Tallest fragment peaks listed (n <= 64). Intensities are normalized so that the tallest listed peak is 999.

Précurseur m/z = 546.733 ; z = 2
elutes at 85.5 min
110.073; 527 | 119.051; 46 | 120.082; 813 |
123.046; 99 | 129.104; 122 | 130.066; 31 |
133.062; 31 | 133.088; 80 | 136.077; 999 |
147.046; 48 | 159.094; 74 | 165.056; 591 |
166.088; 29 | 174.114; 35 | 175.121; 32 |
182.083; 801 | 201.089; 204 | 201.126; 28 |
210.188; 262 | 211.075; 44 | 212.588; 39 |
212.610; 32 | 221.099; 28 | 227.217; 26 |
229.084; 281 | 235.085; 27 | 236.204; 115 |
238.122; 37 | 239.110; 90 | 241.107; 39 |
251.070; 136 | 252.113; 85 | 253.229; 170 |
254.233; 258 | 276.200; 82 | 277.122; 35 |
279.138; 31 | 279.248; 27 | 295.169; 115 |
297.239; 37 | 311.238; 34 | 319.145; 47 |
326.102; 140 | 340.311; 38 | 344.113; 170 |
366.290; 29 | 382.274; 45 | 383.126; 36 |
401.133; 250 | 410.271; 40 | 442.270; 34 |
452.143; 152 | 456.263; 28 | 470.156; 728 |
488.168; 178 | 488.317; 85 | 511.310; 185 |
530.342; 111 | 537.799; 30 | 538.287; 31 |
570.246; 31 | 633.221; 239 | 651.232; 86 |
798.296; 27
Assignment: [+26.0157]-DSDGSYFLY - 85%
Calculated mass: 1091.4448 Da
Cleavages seen: 7 of 8
Measured neutral mass: 1091.451 Da
Order not fixed by the main ion series: D1-S2
Marked peaks: [(120.082, "immonium F"), (136.077, "immonium Y"), (182.083, "y1"), (201.089, "a2"), (211.075, "b2-H2O"), (229.084, "b2"), (295.169, "y2"), (326.102, "b3-H2O"), (344.113, "b3"), (383.126, "b4-H2O"), (401.133, "b4"), (470.156, "b5-H2O"), (488.168, "b5"), (633.221, "b6-H2O"), (651.232, "b6"), (798.296, "b7")]

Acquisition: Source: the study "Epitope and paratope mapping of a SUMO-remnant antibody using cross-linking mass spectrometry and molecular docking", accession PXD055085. The sample originates from Oryctolagus sp. 'Rabbit_OD'. Antibody denatured in SDC/TCEP, alkylated with chloroacetamide, digested with various proteases (trypsin, chymotrypsin, LysC, GluC, AspN, others); antibody-peptide complexes cross-linked with DSS, DSSO or TBDSPP; nanoLC-MS/MS on Orbitrap instruments, some with FAIMS. Sample conditions: material: purified SUMO-remnant antibody; treatment: cross-linked with NQTGG peptide (DSS). enzyme=chymotrypsin.